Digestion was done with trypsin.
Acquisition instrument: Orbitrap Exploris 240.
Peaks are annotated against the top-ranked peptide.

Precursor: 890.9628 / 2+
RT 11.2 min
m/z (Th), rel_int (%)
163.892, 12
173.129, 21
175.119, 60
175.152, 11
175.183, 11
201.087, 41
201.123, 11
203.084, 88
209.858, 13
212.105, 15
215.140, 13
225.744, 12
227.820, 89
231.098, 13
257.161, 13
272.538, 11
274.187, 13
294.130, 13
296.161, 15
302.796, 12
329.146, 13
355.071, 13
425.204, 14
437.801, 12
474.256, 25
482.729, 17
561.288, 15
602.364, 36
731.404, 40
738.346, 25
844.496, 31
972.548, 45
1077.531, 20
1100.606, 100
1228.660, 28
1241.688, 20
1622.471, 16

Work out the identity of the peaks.
y1 +R = 175.119; y2 +V = 274.187; y5 +TQV = 602.364; y6 +E = 731.404; y7 +I = 844.496; y8 +Q = 972.548; y10 +GA = 1100.606; y11 +Q = 1228.660; b3 +(pyro)-QLA = 296.161; b4 +E = 425.204; b7 +QQG = 738.346; y2-NH3 = 257.161; internal AE = 201.087; internal ET = 231.098; internal AEQ = 329.146

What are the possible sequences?
(pyro)-QLAEQQGAQIETQVVR, 0.99

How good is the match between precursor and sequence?
theoretical_mz=890.9630; error=-0.3 ppm.

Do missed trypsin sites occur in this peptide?
Missed sites: 0.

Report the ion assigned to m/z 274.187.
mz=274.187; ion=y2; description=the last 2 residues (VR), charge 1+

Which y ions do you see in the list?
y1, y2, y5, y6, y7, y8, y10 and y11.